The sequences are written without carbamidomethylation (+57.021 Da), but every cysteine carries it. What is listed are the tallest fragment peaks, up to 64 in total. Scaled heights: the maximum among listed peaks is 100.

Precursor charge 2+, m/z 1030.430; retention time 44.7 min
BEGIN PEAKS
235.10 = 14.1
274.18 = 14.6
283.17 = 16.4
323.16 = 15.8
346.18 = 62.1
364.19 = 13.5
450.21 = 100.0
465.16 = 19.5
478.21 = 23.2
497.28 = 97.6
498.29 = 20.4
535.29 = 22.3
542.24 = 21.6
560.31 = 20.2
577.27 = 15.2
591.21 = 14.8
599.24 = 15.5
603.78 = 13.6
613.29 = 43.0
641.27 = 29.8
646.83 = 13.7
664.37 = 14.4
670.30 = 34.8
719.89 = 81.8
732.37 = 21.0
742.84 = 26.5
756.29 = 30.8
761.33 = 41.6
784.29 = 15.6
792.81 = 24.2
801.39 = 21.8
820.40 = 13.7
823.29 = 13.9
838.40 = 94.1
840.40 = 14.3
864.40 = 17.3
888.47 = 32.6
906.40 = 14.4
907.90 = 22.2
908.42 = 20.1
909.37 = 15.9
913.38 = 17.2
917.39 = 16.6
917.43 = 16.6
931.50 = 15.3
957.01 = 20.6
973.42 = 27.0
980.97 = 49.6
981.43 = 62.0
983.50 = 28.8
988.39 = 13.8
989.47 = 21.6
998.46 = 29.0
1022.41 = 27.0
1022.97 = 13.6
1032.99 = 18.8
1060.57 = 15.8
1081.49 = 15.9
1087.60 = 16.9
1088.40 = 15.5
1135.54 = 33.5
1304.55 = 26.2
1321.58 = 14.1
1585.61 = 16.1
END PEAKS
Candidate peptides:
1) FSGWYDADLS[Phospho]PAGHEEAK, probability 0.99
Mods: phosphorylation on S10
Formula: C89H123N22O33P
Monoisotopic mass: 2058.8361 Da
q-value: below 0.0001
Organism: Homo sapiens
Precursor neutral mass: 2058.845 Da
Stretches of unproven order: F1-S2, G3-W4, A7-S10, P11-A12, E15-K18
Matched peaks: 235.10 (b2), 450.21 (a4), 478.21 (b4), 603.78 (y12-H3PO4^2+), 613.29 (y5), 641.27 (b5), 670.30 (y6), 742.84 (y14-H3PO4^2+), 756.29 (b6), 792.81 (b14^2+), 820.40 (y8-H2O), 838.40 (y8), 864.40 (y16-H3PO4^2+), 907.90 (y17-H3PO4^2+), 913.38 (y16^2+), 981.43 (prec-H3PO4^2+), 988.39 (y9-NH3), 1135.54 (y11-H3PO4), 1304.55 (y12), 1321.58 (y13-H3PO4)

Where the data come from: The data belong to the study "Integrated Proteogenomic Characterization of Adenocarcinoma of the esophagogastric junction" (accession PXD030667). Derived from Homo sapiens. Peptides were produced with trypsin as the protease. For these measurements the instrument was autoflex.